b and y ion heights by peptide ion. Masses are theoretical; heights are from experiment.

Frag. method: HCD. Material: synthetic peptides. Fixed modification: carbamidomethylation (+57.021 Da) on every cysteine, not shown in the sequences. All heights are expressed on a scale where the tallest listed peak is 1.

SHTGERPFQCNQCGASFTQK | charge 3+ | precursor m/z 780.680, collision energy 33
  147.113 / 0.107 "y1"
  225.098 / 1.000 "b2"
  275.171 / 0.080 "y2"
  326.146 / 0.144 "b3"
  341.182 / 0.050 "y6(2+)"
  376.219 / 0.175 "y3"
  449.708 / 0.012 "y8(2+)"
  520.749 / 0.030 "b9(2+)"
  523.287 / 0.050 "y4"
  600.764 / 0.028 "b10(2+)"
  610.320 / 0.095 "y5"
  657.786 / 0.055 "b11(2+)"
  668.311 / 0.048 "b6"
  681.357 / 0.025 "y6"
  721.815 / 0.077 "b12(2+)"
  738.378 / 0.111 "y7"
  788.338 / 0.024 "y13(2+)"
  801.830 / 0.018 "b13(2+)"
  830.341 / 0.053 "b14(2+)"
  865.860 / 0.058 "b15(2+)"
  898.409 / 0.128 "y8"
  909.376 / 0.040 "b16(2+)"
  912.432 / 0.033 "b8"
  914.914 / 0.033 "y15(2+)"
  1007.947 / 0.236 "y17(2+)"
  1026.467 / 0.035 "y9"
  1040.491 / 0.047 "b9"
  1058.470 / 0.382 "y18(2+)"
  1140.510 / 0.023 "y10"
  1200.521 / 0.030 "b10"
  1300.541 / 0.033 "y11"
  1314.564 / 0.024 "b11"
  1672.721 / 0.017 "y14"

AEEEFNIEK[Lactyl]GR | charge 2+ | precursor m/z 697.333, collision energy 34
  175.119 / 0.339 "y1"
  201.087 / 0.847 "b2"
  232.140 / 0.335 "y2"
  330.130 / 0.182 "b3"
  432.257 / 0.392 "y3"
  459.172 / 0.154 "b4"
  468.251 / 0.031 "y7(2+)"
  561.299 / 0.947 "y4"
  674.383 / 0.504 "y5"
  788.426 / 0.893 "y6"
  935.495 / 1.000 "y7"
  1064.537 / 0.586 "y8"
  1193.580 / 0.521 "y9"

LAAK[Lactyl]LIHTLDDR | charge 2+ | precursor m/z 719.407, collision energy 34
  175.119 / 0.440 "y1"
  185.128 / 0.293 "b2"
  256.166 / 0.082 "b3"
  290.146 / 0.815 "y2"
  378.685 / 0.076 "y6(2+)"
  405.173 / 0.089 "y3"
  435.227 / 0.018 "y7(2+)"
  456.282 / 0.408 "b4"
  491.769 / 0.033 "y8(2+)"
  518.257 / 0.106 "y4"
  569.366 / 0.216 "b5"
  591.828 / 0.158 "y9(2+)"
  619.305 / 0.376 "y5"
  627.346 / 0.226 "y10(2+)"
  662.865 / 0.111 "y11(2+)"
  682.450 / 0.039 "b6"
  756.363 / 1.000 "y6"
  819.509 / 0.084 "b7"
  869.448 / 0.832 "y7"
  920.556 / 0.025 "b8"
  982.532 / 0.706 "y8"
  1148.667 / 0.123 "b10"
  1182.648 / 0.175 "y9"
  1253.685 / 0.217 "y10"
  1263.694 / 0.033 "b11"
  1324.722 / 0.044 "y11"

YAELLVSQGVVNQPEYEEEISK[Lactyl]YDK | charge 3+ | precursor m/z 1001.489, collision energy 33
  147.113 / 0.221 "y1"
  235.108 / 0.344 "b2"
  262.140 / 0.189 "y2"
  364.150 / 0.670 "b3"
  425.203 / 0.385 "y3"
  477.234 / 0.369 "b4"
  590.318 / 0.385 "b5"
  625.319 / 0.232 "y4"
  689.387 / 0.286 "b6"
  712.351 / 0.926 "y5"
  801.365 / 0.281 "y12(2+)"
  825.435 / 0.364 "y6"
  954.478 / 0.301 "y7"
  961.499 / 0.226 "b9"
  1060.567 / 0.186 "b10"
  1083.520 / 0.416 "y8"
  1212.563 / 0.437 "y9"
  1375.626 / 0.464 "y10"
  1401.737 / 0.104 "b13"
  1504.669 / 0.159 "y11"
  1601.722 / 1.000 "y12"
  1843.823 / 0.083 "y14"

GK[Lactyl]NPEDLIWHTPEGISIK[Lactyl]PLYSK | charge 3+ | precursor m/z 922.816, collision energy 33
  147.113 / 0.446 "y1"
  199.108 / 0.101 "y3(2+)"
  234.145 / 0.071 "y2"
  258.145 / 1.000 "b2"
  372.188 / 0.408 "b3"
  397.208 / 0.284 "y3"
  607.345 / 0.794 "y5"
  807.461 / 0.213 "y6"
  1007.577 / 0.168 "y8"
  1027.570 / 0.191 "y17(2+)"
  1177.683 / 0.136 "y10"
  1198.131 / 0.142 "y20(2+)"
  1403.778 / 0.462 "y12"
  1504.826 / 0.107 "y13"

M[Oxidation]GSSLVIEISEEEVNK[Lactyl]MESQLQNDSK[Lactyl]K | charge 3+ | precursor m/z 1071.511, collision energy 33
  147.113 / 0.940 "y1"
  347.229 / 0.263 "y2"
  379.128 / 0.256 "b4"
  591.281 / 0.345 "b6"
  663.331 / 0.804 "y5"
  791.389 / 0.341 "y6"
  904.473 / 0.443 "y7"
  946.491 / 0.299 "b9"
  1119.564 / 1.000 "y9"
  1248.607 / 0.772 "y10"
  1379.647 / 0.654 "y11"

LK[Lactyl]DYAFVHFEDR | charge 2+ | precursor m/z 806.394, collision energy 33
  175.119 / 0.297 "y1"
  290.146 / 0.146 "y2"
  314.207 / 0.297 "b2"
  401.696 / 0.016 "y6(2+)"
  419.188 / 0.098 "y3"
  429.234 / 0.374 "b3"
  455.239 / 0.034 "b7(2+)"
  475.230 / 0.027 "y7(2+)"
  510.749 / 0.039 "y8(2+)"
  566.257 / 0.260 "y4"
  592.280 / 0.063 "y9(2+)"
  592.298 / 0.063 "b4"
  649.794 / 0.035 "y10(2+)"
  663.335 / 0.040 "b5"
  703.316 / 0.622 "y5"
  749.852 / 0.111 "y11(2+)"
  802.384 / 0.375 "y6"
  810.403 / 0.044 "b6"
  909.472 / 0.017 "b7"
  949.453 / 0.512 "y7"
  1020.490 / 0.464 "y8"
  1046.531 / 0.034 "b8"
  1183.553 / 0.446 "y9"
  1298.580 / 1.000 "y10"
  1322.642 / 0.025 "b10"
  1498.696 / 0.047 "y11"

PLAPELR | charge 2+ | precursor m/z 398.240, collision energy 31
  175.119 / 0.324 "y1"
  211.144 / 0.509 "b2"
  257.653 / 0.062 "y4(2+)"
  282.181 / 0.196 "b3"
  288.203 / 0.570 "y2"
  293.171 / 0.043 "y5(2+)"
  417.246 / 0.064 "y3"
  508.277 / 0.021 "b5"
  514.298 / 0.554 "y4"
  585.336 / 1.000 "y5"
  698.420 / 0.590 "y6"